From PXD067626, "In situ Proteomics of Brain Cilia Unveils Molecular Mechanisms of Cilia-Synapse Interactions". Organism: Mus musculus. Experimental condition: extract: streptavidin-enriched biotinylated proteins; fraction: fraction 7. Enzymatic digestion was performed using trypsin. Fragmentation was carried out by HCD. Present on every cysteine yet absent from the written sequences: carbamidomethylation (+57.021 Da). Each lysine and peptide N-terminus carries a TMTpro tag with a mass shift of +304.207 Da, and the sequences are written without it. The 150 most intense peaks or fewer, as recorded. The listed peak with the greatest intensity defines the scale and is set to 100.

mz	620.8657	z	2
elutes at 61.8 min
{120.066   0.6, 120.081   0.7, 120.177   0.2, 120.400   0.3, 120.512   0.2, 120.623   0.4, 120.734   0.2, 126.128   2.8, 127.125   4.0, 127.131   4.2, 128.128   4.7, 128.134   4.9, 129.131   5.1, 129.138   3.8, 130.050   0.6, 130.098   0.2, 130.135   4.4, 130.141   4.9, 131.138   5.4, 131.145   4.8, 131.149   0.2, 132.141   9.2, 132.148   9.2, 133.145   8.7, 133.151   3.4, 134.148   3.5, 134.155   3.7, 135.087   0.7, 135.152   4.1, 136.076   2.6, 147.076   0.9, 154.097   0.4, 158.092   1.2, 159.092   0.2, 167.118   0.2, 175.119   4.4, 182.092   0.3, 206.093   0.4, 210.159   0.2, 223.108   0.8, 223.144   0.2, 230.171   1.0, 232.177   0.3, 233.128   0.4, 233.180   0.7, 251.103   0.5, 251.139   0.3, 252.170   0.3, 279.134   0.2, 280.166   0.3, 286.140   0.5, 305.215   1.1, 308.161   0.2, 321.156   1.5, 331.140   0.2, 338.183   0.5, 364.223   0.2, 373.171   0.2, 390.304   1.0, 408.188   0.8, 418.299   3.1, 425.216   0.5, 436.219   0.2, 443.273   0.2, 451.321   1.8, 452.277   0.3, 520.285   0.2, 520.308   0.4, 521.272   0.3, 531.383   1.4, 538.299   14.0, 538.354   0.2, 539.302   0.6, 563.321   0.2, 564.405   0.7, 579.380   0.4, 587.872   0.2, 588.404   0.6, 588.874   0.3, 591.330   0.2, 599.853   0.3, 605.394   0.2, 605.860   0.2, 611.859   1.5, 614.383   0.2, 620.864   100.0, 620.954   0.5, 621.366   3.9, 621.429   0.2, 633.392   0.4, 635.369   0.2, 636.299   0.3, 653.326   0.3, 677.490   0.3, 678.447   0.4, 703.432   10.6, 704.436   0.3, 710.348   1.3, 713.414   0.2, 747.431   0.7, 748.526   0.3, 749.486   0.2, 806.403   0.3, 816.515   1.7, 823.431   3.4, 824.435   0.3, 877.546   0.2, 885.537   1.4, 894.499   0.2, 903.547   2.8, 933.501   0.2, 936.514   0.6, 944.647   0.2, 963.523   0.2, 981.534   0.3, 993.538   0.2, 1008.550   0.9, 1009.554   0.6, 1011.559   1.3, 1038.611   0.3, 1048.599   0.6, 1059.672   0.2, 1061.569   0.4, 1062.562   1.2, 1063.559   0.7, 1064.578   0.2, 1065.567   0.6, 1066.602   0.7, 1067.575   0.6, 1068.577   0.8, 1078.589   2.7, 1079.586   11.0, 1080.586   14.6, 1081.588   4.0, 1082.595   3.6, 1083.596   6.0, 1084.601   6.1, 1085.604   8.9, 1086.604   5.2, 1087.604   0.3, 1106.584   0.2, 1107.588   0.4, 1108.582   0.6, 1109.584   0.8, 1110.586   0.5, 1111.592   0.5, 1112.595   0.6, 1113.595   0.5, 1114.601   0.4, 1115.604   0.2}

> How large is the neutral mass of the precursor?
(m/z − 1.00728) × 2 = 1239.717 Da.

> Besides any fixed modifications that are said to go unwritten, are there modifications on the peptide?
No, none to report.

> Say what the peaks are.
175.119 y1, 338.183 y2, 425.216 y3, 538.299 y4, 653.326 y5, 710.348 y6, 823.431 y7, 418.299 b1, 531.383 b2, 588.404 b3, 703.432 b4, 816.515 b5, 903.547 b6, 1066.602 b7, 158.092 y1-NH3, 321.156 y2-NH3, 408.188 y3-NH3, 520.285 y4-H2O, 521.272 y4-NH3, 636.299 y5-NH3, 806.403 y7-NH3, 885.537 b6-H2O, 1048.599 b7-H2O, 390.304 a1, 1038.611 a7, 611.859 parent-H2O 2+, 620.864 parent 2+, 223.108 int. SY-CO, 251.103 int. SY, 286.140 int. LGD, 373.171 int. GDLS, 136.076 Y immonium, 305.215 cleaved tag, 126.128 tag reporter, 127.125 tag reporter, 127.131 tag reporter, 128.128 tag reporter, 128.134 tag reporter, 129.131 tag reporter, 129.138 tag reporter, 130.135 tag reporter, 130.141 tag reporter, 131.138 tag reporter, 131.145 tag reporter, 131.149 tag reporter, 132.141 tag reporter, 132.148 tag reporter, 133.145 tag reporter, 133.151 tag reporter, 134.148 tag reporter, 134.155 tag reporter, 135.152 tag reporter, 539.302 y4 isotope, 621.366 parent 2+ isotope, 704.436 b4 isotope, 824.435 y7 isotope

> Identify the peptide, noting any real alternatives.
#1 ILGDLSYR: 99%

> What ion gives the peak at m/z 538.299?
At m/z 538.299 the ion is y4, which denotes the last 4 residues (LSYR), charge 1+.

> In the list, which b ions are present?
b1, b2, b3, b4, b5, b6 and b7.

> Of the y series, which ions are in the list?
y1, y2, y3, y4, y5, y6 and y7.

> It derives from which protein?
Mediator of RNA polymerase II transcription subunit 17 (Med17, Q8VCD5), residues 201 to 208.